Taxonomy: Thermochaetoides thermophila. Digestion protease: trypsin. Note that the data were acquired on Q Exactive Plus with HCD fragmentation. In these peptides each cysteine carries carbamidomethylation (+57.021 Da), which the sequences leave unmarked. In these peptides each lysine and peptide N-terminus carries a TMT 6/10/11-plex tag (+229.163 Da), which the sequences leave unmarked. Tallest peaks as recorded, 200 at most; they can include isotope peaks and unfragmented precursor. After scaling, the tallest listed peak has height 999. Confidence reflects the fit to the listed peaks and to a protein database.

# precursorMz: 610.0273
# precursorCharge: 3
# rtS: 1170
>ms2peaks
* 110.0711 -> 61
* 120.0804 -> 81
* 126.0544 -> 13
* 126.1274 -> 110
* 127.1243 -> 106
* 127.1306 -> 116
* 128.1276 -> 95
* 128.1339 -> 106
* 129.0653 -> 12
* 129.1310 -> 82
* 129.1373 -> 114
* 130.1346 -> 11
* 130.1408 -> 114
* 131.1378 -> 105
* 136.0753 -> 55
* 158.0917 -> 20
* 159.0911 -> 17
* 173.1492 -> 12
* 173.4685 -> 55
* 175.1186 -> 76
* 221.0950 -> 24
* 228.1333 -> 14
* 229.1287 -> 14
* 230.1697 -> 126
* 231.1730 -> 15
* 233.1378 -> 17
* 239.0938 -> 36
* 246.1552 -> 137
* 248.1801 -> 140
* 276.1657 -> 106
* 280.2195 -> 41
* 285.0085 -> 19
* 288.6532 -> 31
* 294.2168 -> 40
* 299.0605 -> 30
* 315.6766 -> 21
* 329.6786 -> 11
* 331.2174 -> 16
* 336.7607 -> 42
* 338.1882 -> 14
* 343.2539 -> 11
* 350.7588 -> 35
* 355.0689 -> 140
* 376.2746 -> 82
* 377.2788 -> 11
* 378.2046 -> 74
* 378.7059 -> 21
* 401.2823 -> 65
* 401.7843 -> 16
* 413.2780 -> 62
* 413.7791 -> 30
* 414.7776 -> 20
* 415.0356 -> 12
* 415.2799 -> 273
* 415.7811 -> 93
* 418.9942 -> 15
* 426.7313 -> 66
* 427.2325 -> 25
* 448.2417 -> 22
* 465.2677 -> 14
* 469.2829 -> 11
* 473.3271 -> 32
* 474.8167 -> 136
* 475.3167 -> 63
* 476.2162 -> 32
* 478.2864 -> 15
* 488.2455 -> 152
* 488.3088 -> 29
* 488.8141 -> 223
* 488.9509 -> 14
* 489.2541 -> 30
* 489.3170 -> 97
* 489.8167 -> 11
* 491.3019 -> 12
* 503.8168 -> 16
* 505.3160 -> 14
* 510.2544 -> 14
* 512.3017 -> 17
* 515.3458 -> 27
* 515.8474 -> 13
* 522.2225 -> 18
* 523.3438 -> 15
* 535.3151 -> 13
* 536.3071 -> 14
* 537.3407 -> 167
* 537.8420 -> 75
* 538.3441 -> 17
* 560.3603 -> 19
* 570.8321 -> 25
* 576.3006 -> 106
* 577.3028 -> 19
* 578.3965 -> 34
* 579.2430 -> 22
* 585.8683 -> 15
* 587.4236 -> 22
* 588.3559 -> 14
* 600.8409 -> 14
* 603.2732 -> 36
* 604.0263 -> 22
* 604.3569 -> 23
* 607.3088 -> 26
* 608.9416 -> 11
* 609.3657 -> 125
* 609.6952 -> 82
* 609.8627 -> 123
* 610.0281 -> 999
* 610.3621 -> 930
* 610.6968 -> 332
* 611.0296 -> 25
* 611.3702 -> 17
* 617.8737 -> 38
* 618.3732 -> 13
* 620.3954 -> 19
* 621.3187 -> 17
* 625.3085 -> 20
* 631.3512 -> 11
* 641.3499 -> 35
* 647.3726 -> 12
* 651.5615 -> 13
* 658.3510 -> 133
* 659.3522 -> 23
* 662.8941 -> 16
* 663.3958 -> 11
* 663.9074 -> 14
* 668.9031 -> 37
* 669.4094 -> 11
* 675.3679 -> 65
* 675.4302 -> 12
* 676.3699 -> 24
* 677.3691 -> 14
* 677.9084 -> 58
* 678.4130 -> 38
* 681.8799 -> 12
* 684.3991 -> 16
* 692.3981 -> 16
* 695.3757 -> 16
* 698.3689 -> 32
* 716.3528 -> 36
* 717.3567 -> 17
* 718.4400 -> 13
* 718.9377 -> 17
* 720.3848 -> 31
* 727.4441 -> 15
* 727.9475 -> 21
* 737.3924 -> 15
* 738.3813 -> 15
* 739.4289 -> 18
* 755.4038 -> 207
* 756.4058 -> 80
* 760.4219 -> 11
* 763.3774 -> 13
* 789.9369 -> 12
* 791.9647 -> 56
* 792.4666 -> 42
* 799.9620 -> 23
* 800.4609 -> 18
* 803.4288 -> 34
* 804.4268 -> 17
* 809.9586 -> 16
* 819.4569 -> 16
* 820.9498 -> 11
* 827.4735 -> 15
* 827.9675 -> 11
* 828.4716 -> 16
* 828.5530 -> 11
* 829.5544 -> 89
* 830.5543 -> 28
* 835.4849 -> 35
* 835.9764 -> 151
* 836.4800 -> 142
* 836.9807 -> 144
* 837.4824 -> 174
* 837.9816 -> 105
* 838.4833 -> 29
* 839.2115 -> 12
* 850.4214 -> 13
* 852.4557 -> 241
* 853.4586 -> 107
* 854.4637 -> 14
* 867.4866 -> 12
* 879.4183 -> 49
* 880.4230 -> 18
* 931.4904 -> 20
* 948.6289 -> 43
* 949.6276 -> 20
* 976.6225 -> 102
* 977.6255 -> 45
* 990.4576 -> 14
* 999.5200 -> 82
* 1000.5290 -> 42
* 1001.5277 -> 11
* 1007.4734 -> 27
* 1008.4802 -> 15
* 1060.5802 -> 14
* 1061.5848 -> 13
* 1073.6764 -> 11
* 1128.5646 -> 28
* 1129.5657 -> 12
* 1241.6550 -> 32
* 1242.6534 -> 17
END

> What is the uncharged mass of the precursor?
In daltons, 1827.060, from (m/z − 1.00728) × 3.

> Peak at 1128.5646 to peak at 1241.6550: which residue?
Taking the difference yields 113.0904, in agreement with leucine or isoleucine (L/I), residue mass 113.0841.

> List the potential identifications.
KIEFPPPSVEAR
Match confidence: 99%
Runners-up: nothing close

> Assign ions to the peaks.
610.0281  precursor+++
610.3621  precursor+++ isotope
610.6968  precursor+++ 2nd isotope
415.2799  b3++
852.4557  y8
488.8141  b4++
755.4038  y7
537.3407  b5++
246.1552  y2
658.3510  y6
230.1697  tag ion
127.1306  reporter ion
129.1373  reporter ion
130.1408  reporter ion
126.1274  reporter ion
853.4586  y8 isotope
127.1243  reporter ion
128.1339  reporter ion
131.1378  reporter ion
976.6225  b4
489.3170  b4++ isotope
128.1276  reporter ion
415.7811  b3++ isotope
829.5544  b3
129.1310  reporter ion
999.5200  y9
120.0804  immonium F
756.4058  y7 isotope
175.1186  y1
537.8420  b5++ isotope
378.2046  y7++
426.7313  y8++
677.9084  b8++
791.9647  b10++
977.6255  b4 isotope
948.6289  a4
1000.5290  y9 isotope
792.4666  b10++ isotope
294.2168  b1++
678.4130  b8++ isotope
668.9031  b8-H2O++
350.7588  b2++
1241.6550  y11
1128.5646  y10
830.5543  b3 isotope
607.3088  int(PPPSVE)
611.0296  precursor+++ 3rd isotope
427.2325  y8++ isotope
604.3569  precursor-H2O+++ isotope
659.3522  y6 isotope
587.4236  b1
604.0263  precursor-H2O+++
727.9475  b9++ isotope
378.7059  y7++ isotope
949.6276  a4 isotope
158.0917  y1-NH3
538.3441  b5++ 2nd isotope
1242.6534  y11 isotope
718.9377  b9-H2O++ isotope
738.3813  y7-NH3
585.8683  b6++
737.3924  y7-H2O
727.4441  b9++
231.1730  tag ion isotope
229.1287  y2-NH3
510.2544  int(PPSVE)
854.4637  y8 2nd isotope
718.4400  b9-H2O++
1129.5657  y10 isotope
489.8167  b4++ 2nd isotope
130.1346  reporter ion
1001.5277  y9 2nd isotope
329.6786  y6++
1073.6764  b5
669.4094  b8-H2O++ isotope

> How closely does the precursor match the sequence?
The theoretical value, m/z 610.0293, yields a relative error of -3.2 ppm.

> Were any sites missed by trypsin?
1, namely after K1.

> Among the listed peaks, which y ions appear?
y1, y2, y6, y7, y8, y9, y10 and y11.